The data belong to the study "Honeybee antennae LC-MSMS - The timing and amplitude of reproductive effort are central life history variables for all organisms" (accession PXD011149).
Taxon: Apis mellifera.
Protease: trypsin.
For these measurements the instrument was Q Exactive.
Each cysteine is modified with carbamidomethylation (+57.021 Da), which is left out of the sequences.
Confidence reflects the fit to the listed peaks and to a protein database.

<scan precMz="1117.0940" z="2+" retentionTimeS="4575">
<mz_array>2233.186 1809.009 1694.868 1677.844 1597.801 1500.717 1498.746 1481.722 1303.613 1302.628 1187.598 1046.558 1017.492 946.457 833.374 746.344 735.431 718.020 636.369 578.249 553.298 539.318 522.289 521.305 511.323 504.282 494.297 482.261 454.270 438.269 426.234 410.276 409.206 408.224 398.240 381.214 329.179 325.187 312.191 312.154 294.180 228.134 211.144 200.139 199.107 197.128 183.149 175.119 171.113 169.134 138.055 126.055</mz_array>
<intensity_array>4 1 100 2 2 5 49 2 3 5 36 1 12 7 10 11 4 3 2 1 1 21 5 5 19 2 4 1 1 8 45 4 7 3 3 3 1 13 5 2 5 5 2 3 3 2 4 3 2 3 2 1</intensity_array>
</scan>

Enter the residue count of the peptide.
Residues: 22.

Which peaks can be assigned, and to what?
175.119: y1
578.249: y5
746.344: y7
833.374: y8
946.457: y9
1017.492: y10
1187.598: y12
1302.628: y13
1498.746: y15
1694.868: y17
199.107: b2
312.191: b3
426.234: b4
539.318: b5
636.369: b6
1481.722: y15-NH3
1677.844: y17-NH3
294.180: b3-H2O
408.224: b4-H2O
409.206: b4-NH3
521.305: b5-H2O
522.289: b5-NH3
171.113: a2
398.240: a4
511.323: a5
2233.186: precursor
169.134: int PV-CO
183.149: int PI-CO
197.128: int PV
200.139: int IN-CO
211.144: int PI
228.134: int IN
312.154: int PVD
325.187: int PIN
438.269: int PINI
482.261: int PVDGI
553.298: int PVDGIA

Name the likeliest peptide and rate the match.
TPINIPVPVDGIALSPASSNDR [0.99]

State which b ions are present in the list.
b2, b3, b4, b5 and b6.

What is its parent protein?
Protein yellow (724293, A0A7M7GX53), residues 236 to 257.

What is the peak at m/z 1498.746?
You are looking at y15 at m/z 1498.746, which corresponds to the last 15 residues (PVDGIALSPASSNDR), charge 1+.

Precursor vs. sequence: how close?
Taking 1117.0948 as the calculated m/z, the error equals -0.7 ppm.